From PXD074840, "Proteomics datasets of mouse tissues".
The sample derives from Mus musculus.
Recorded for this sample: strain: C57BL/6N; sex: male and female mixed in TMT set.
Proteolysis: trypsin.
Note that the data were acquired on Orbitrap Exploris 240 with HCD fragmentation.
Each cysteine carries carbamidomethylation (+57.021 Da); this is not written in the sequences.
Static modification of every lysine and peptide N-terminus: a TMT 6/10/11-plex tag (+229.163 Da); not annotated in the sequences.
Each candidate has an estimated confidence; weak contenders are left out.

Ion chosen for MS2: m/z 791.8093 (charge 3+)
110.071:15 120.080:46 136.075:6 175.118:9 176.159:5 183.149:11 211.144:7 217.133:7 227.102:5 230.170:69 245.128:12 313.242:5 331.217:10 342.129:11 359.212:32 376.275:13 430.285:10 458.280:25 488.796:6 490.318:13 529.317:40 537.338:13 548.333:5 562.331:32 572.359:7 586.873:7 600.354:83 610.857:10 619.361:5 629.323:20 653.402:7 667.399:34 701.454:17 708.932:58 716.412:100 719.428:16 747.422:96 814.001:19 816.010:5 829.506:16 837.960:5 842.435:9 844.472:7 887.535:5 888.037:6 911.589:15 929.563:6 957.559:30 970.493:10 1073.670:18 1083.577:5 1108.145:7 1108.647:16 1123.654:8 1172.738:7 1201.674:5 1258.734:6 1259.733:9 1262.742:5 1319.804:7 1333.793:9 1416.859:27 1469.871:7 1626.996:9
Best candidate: EVAAFPLPFVKPENK (near certain, 99%)
Mods: only the fixed ones; Molecular formula: C105[13C]12H184N21[15N]3O27; Calculated mass: 2372.4076 Da; Share of listed intensity explained: 77%; Backbone bonds with an ion: 14 of 14; Protein: Glycine dehydrogenase (decarboxylating), mitochondrial (Gldc, Q91W43); Protein positions: 972-986; Neutral mass: 2372.406 Da; Order not shown by the fragments: none
Interpreted peaks: y4 = 716.412; b5 = 747.422; b4 = 600.354; intact tag = 230.170; y8++ = 708.932; immonium F = 120.080; b3 = 529.317; b1 = 359.212; b7 = 957.559; y8 = 1416.859; b2 = 458.280; y10++ = 814.001; y5 = 1073.670; internal PFVK = 701.454; a5 = 719.428; b11++ = 829.506; internal PLPFVK = 911.589; y1 = 376.275; y2 = 490.318; y5++ = 537.338; internal FP = 245.128; internal PL-CO = 183.149; a1 = 331.217; a2 = 430.285; y10 = 1626.996; y6++ = 586.873; y6 = 1172.738; b6 = 844.472; y7 = 1319.804; a4 = 572.359; internal PL = 211.144; internal FP-CO = 217.133; y11++ iso1 = 888.037; a7 = 929.563; y11++ = 887.535; internal PE = 227.102; b9 = 1201.674; y3 = 619.361